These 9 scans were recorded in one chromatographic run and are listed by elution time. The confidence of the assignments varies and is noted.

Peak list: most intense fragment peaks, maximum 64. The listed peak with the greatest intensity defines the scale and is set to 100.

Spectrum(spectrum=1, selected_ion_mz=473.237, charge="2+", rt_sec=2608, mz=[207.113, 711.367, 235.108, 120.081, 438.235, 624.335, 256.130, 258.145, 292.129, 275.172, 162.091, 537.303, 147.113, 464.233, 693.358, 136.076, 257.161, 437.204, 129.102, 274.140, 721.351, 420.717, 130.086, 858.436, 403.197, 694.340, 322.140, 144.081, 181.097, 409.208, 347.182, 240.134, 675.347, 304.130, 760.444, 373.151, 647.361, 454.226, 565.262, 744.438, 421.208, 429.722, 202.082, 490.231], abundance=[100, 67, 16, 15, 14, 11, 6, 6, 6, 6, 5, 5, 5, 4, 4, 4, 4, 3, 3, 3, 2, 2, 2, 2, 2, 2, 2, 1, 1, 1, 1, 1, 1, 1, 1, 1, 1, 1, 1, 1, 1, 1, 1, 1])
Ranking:
- SFSSVYQK, confident, 99%
Chemical formula: C43H64N10O14 | Bond coverage: 7 of 7 | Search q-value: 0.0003 | Order not fixed by the main ion series: none
Assigned peaks:
* 120.081 = F immonium
* 129.102 = y1-18
* 130.086 = y1-17
* 136.076 = Y immonium
* 147.113 = y1
* 207.113 = a2
* 235.108 = b2
* 256.130 = int. SSV-18
* 257.161 = y2-18
* 258.145 = y2-17
* 274.140 = int. SSV
* 275.172 = y2
* 292.129 = int. YQ
* 304.130 = b3-18
* 322.140 = b3
* 347.182 = y6-18^2
* 420.717 = y7-18^2
* 421.208 = y3-17
* 429.722 = y7^2
* 437.204 = int. SSVY
* 438.235 = y3
* 464.233 = p-18^2
* 490.231 = b5-18
* 537.303 = y4
* 624.335 = y5
* 693.358 = y6-18
* 694.340 = y6-17
* 711.367 = y6
* 858.436 = y7

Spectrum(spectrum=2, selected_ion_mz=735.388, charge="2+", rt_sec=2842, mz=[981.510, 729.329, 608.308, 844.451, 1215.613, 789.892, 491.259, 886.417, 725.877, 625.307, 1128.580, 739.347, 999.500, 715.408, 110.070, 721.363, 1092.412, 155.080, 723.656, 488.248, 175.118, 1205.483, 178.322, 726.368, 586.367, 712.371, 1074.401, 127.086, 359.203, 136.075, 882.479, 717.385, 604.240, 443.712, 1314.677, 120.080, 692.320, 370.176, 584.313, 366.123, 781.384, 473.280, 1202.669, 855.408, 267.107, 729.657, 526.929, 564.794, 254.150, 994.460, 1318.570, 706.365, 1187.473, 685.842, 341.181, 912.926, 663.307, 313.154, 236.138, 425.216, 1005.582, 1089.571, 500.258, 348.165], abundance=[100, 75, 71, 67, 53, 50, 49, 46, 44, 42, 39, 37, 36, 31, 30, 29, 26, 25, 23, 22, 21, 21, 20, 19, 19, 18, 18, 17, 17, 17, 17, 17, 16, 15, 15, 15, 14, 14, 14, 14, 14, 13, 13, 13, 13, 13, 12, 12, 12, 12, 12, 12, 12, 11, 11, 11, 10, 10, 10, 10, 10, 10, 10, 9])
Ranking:
- GPVSFHEELAAGVR at M+1, probable, 90%
Chemical formula: C65H101N19O20 | Bond coverage: 10 of 13 | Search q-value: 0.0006 | Order not fixed by the main ion series: A10-V13
Assigned peaks:
* 110.070 = H immonium
* 120.080 = F immonium
* 127.086 = a2
* 155.080 = b2
* 175.118 = y1
* 236.138 = b3-18
* 254.150 = b3
* 267.107 = int. HE
* 341.181 = b4
* 473.280 = y5
* 488.248 = b5
* 491.259 = y9^2
* 564.794 = y10^2
* 586.367 = y6
* 608.308 = y11^2
* 625.307 = b6
* 706.365 = y13^2
* 715.408 = y7
* 725.877 = p-18^2
* 726.368 = p-17^2
* 844.451 = y8
* 981.510 = y9
* 1128.580 = y10
* 1215.613 = y11
* 1314.677 = y12

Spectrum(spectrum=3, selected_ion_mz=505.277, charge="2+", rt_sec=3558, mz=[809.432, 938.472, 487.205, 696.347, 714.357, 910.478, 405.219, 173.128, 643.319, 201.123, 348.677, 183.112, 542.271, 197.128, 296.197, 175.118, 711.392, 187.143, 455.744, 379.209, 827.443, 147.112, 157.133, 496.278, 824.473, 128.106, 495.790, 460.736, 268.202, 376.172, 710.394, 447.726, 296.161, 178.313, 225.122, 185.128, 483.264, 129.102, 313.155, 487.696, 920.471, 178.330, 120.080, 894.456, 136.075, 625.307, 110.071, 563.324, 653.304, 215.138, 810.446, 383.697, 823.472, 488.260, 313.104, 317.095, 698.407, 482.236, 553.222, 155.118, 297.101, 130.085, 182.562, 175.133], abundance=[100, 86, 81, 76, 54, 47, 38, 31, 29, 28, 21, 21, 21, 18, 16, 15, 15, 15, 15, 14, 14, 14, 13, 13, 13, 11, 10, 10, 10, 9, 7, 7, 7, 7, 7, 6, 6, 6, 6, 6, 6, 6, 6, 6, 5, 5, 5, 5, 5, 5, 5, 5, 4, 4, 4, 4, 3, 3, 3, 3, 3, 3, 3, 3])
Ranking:
- VTLAT[-18.0106]YFGR, possible, 50%
- VT[-18.0106]LATYFGR, unlikely, 5%
Same sequence; the site is what is uncertain.
Assigned peaks, taking the likeliest candidate:
* 120.080 = F immonium
* 136.075 = Y immonium
* 157.133 = int. LA-28
* 173.128 = a2
* 175.118 = y1
* 183.112 = b2-18
* 185.128 = int. LA
* 187.143 = int. TL-28
* 197.128 = int. TL-18
* 201.123 = b2
* 215.138 = int. TL
* 296.197 = b3-18
* 313.155 = y5^2
* 348.677 = y6^2
* 379.209 = y3
* 405.219 = y7^2
* 455.744 = y8^2
* 496.278 = p-18^2
* 542.271 = y4
* 625.307 = y5
* 696.347 = y6
* 809.432 = y7
* 910.478 = y8

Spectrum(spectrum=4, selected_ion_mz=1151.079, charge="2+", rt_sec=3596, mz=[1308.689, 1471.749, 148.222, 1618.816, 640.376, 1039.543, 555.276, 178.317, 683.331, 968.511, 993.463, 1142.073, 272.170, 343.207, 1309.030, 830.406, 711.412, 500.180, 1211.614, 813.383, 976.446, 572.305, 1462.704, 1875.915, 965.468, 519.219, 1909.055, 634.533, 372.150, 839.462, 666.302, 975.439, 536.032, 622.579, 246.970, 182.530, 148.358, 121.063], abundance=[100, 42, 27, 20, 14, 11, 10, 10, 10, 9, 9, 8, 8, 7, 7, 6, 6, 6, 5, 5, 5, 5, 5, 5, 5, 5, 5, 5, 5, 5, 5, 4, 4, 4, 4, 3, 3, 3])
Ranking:
- PLTNEQFYPTAAEQAPTVAPR, confident, 99%
Chemical formula: C103H157N27O33 | Bond coverage: 12 of 20 | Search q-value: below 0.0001 | Order not fixed by the main ion series: P1-N4, P9-A11, P16-V18, P20-R21
Assigned peaks:
* 272.170 = y2
* 343.207 = y3
* 372.150 = int. NEQ
* 519.219 = int. NEQF
* 555.276 = b5
* 640.376 = y6
* 666.302 = b6-17
* 683.331 = b6
* 711.412 = y7
* 830.406 = b7
* 839.462 = y8
* 965.468 = a8
* 968.511 = y9
* 976.446 = b8-17
* 993.463 = b8
* 1039.543 = y10
* 1142.073 = p-18^2
* 1308.689 = y13
* 1471.749 = y14
* 1618.816 = y15
* 1875.915 = y17

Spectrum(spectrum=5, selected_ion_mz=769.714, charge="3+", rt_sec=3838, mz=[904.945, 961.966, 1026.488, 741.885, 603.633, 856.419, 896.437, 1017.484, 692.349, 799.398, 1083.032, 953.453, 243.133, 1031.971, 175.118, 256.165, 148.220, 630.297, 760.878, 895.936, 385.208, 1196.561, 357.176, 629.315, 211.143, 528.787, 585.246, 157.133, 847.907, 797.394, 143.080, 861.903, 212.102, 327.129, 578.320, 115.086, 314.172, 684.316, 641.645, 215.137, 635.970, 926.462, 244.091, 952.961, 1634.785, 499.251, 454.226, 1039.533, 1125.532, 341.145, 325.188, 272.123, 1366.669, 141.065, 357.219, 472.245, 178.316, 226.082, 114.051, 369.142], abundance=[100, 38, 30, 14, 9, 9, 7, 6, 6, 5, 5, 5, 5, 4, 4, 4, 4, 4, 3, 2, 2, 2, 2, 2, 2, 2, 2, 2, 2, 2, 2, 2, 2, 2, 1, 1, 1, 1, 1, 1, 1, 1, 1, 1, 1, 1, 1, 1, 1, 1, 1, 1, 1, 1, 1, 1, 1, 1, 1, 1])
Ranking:
- AAIENPNDVC[+125.0477]VISARPYGHR, confident, 99%
Chemical formula: C99H155N31O31S | Bond coverage: 13 of 19 | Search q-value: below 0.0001 | Order not fixed by the main ion series: S13-R15, P16-H19
Assigned peaks:
* 115.086 = a2
* 143.080 = b2
* 175.118 = y1
* 212.102 = int. NP
* 215.137 = int. IE-28
* 226.082 = int. EN-18
* 243.133 = int. IE
* 244.091 = int. EN
* 256.165 = b3
* 314.172 = int. AIE
* 327.129 = int. PND
* 341.145 = int. ENP
* 357.176 = int. IEN
* 385.208 = b4
* 454.226 = int. IENP
* 472.245 = y8^2
* 499.251 = b5
* 528.787 = y9^2
* 578.320 = y10^2
* 629.315 = y5
* 692.349 = y11^2
* 741.885 = y12^2
* 799.398 = y13^2
* 847.907 = y14-17^2
* 856.419 = y14^2
* 895.936 = y15-18^2
* 896.437 = y15-17^2
* 904.945 = y15^2
* 926.462 = y8-17
* 952.961 = y16-18^2
* 953.453 = y16-17^2
* 961.966 = y16^2
* 1017.484 = y17-18^2
* 1026.488 = y17^2
* 1039.533 = y9-17
* 1083.032 = y18^2
* 1366.669 = y11-17

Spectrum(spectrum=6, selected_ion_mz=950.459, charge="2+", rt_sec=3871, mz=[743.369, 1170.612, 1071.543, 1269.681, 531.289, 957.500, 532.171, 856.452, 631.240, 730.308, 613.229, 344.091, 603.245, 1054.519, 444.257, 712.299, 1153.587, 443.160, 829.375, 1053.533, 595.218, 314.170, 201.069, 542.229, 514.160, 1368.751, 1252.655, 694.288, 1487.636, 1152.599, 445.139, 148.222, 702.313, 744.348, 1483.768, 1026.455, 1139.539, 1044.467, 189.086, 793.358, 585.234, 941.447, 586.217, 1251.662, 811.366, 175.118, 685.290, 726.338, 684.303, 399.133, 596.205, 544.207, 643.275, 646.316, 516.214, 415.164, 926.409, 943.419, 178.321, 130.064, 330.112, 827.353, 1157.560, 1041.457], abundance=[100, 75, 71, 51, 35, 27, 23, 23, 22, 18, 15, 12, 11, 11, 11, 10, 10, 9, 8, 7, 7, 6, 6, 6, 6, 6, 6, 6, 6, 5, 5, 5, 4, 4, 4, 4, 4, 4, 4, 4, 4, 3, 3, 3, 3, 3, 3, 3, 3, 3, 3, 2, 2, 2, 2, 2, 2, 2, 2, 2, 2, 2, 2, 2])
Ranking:
- STC[+125.0477]DVVVNTLPDSPATR, confident, 99%
Chemical formula: C79H130N22O30S | Bond coverage: 13 of 16 | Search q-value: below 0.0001 | Order not fixed by the main ion series: S1-T2, P14-T16
Assigned peaks:
* 175.118 = y1
* 189.086 = b2
* 314.170 = int. DVV
* 330.112 = int. TC[+125.0477]
* 344.091 = int. C[+125.0477]D
* 399.133 = b3-18
* 443.160 = int. C[+125.0477]DV
* 444.257 = y4
* 445.139 = int. TC[+125.0477]D
* 514.160 = b4-18
* 531.289 = y5
* 532.171 = b4
* 542.229 = int. C[+125.0477]DVV
* 544.207 = int. TC[+125.0477]DV
* 603.245 = a5
* 613.229 = b5-18
* 631.240 = b5
* 646.316 = y6
* 702.313 = a6
* 712.299 = b6-18
* 726.338 = y7-17
* 730.308 = b6
* 743.369 = y7
* 811.366 = b7-18
* 829.375 = b7
* 856.452 = y8
* 941.447 = p-18^2
* 943.419 = b8
* 957.500 = y9
* 1026.455 = b9-18
* 1044.467 = b9
* 1053.533 = y10-18
* 1054.519 = y10-17
* 1071.543 = y10
* 1139.539 = b10-18
* 1152.599 = y11-18
* 1153.587 = y11-17
* 1157.560 = b10
* 1170.612 = y11
* 1251.662 = y12-18
* 1252.655 = y12-17
* 1269.681 = y12
* 1368.751 = y13
* 1483.768 = y14

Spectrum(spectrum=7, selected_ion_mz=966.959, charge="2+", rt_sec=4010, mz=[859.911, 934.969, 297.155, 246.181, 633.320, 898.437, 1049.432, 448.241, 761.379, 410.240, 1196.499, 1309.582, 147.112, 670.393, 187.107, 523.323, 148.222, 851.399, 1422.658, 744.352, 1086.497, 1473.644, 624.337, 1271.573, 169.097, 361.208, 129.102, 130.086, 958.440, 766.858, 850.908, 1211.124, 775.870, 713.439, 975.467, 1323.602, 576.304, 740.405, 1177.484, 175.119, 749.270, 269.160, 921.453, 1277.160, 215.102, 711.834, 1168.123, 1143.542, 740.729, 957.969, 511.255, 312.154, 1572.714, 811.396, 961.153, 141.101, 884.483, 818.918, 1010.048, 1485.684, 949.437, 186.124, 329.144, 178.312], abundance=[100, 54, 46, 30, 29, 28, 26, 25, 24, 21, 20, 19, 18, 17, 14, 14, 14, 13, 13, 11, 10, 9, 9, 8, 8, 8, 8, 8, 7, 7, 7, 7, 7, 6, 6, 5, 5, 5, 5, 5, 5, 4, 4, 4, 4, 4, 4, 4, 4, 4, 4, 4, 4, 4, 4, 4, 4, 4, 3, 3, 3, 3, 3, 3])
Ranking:
- DVPAQLLFC[+47.9847]HQGQSDVK, probable, 90%
Chemical formula: C82H129N23O29S | Bond coverage: 15 of 16 | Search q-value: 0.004 | Order not fixed by the main ion series: D1-V2
Assigned peaks:
* 129.102 = y1-18
* 130.086 = y1-17
* 141.101 = int. PA-28
* 147.112 = y1
* 169.097 = int. PA
* 187.107 = a2
* 215.102 = b2
* 246.181 = y2
* 297.155 = int. PAQ
* 312.154 = b3
* 361.208 = y3
* 410.240 = int. PAQL
* 448.241 = y4
* 511.255 = b5
* 523.323 = int. PAQLL
* 576.304 = y5
* 624.337 = b6
* 633.320 = y6
* 670.393 = int. PAQLLF
* 711.834 = y12^2
* 744.352 = y7-17
* 761.379 = y7
* 766.858 = y13-18^2
* 775.870 = y13^2
* 811.396 = y14^2
* 850.908 = y15-18^2
* 851.399 = y15-17^2
* 859.911 = y15^2
* 884.483 = b8
* 898.437 = y8
* 958.440 = p-17^2
* 1049.432 = y9
* 1196.499 = y10
* 1309.582 = y11
* 1422.658 = y12
* 1485.684 = b13
* 1572.714 = b14

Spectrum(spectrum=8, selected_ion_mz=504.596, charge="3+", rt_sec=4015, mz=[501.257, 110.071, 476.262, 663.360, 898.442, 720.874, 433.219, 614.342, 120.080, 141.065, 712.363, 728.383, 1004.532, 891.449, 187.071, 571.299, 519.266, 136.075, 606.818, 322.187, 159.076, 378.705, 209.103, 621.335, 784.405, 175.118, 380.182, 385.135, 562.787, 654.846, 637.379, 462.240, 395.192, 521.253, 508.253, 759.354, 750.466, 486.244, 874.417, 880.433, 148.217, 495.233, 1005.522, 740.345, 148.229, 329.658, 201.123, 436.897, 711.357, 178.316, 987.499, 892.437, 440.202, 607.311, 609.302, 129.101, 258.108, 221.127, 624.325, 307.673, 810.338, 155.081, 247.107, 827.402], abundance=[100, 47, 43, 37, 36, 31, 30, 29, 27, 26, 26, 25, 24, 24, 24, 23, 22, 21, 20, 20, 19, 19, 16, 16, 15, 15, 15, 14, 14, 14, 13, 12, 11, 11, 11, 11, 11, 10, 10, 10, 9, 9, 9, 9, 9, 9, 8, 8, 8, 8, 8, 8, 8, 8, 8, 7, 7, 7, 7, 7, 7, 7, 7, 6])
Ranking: unidentified

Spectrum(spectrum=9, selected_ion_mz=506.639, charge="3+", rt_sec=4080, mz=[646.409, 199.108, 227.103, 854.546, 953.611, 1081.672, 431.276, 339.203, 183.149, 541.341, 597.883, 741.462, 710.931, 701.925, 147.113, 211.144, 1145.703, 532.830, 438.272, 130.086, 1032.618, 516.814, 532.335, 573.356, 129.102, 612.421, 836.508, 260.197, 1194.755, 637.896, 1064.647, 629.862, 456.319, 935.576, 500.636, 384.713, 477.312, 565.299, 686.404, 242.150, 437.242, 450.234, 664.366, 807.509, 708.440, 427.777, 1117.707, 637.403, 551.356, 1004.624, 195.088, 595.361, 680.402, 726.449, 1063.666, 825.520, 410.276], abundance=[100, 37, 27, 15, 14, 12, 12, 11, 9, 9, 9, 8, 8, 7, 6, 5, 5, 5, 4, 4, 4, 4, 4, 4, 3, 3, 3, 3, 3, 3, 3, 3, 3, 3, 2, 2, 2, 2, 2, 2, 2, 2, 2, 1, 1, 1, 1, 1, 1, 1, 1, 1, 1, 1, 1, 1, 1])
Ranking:
- PEPLQVIERPVLK, confident, 99%
Chemical formula: C70H120N18O19 | Bond coverage: 11 of 12 | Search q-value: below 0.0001 | Order not fixed by the main ion series: P10-V11
Assigned peaks:
* 129.102 = y1-18
* 130.086 = y1-17
* 147.113 = y1
* 183.149 = int. PL-28
* 199.108 = a2
* 211.144 = int. PL
* 227.103 = b2
* 242.150 = int. LQ
* 260.197 = y2
* 339.203 = int. PLQ
* 427.777 = y7^2
* 431.276 = y11^3
* 437.242 = b4
* 438.272 = int. PLQV
* 456.319 = y4
* 477.312 = y8^2
* 500.636 = p-18^3
* 532.335 = y9-18^2
* 532.830 = y9-17^2
* 541.341 = y9^2
* 551.356 = int. PLQVI
* 565.299 = b5
* 597.883 = y10^2
* 612.421 = y5
* 629.862 = b11^2
* 637.403 = y11-18^2
* 637.896 = y11-17^2
* 646.409 = y11^2
* 664.366 = b6
* 680.402 = int. PLQVIE
* 686.404 = b12^2
* 701.925 = y12-18^2
* 710.931 = y12^2
* 741.462 = y6
* 854.546 = y7
* 953.611 = y8
* 1063.666 = y9-18
* 1064.647 = y9-17
* 1081.672 = y9
* 1194.755 = y10

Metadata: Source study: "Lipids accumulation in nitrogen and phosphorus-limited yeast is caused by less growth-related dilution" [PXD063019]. Species in the dataset: Yarrowia lipolytica and Rhodotorula toruloides. Recorded for this sample: strain: IFO0880; material: cells; method: label-free data-dependent acquisition, Orbitrap Fusion Lumos. Proteolysis was carried out with trypsin. Precursors were fragmented using HCD.